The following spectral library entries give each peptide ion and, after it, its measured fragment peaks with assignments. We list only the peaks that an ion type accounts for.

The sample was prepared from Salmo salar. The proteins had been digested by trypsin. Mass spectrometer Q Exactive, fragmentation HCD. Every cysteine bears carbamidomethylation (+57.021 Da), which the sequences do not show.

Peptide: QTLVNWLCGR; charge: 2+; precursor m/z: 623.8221
101.071 0.26 a1
159.092 0.11 Imm-W
175.119 0.17 y1
202.119 0.13 a2
212.103 0.55 b2-H2O
213.087 0.10 b2-NH3
230.114 0.32 b2
232.141 0.18 y2
325.188 0.30 b3-H2O
326.171 0.10 b3-NH3
343.198 0.15 b3
392.170 0.40 y3
424.256 0.10 b4-H2O
505.256 0.53 y4
614.819 0.61 p-H2O 2+
691.333 0.46 y5
788.349 0.16 y6-NH3
805.378 1.00 y6
887.417 0.10 y7-NH3
904.447 0.67 y7
1017.529 0.42 y8
Confidence in the match: near certain, 99%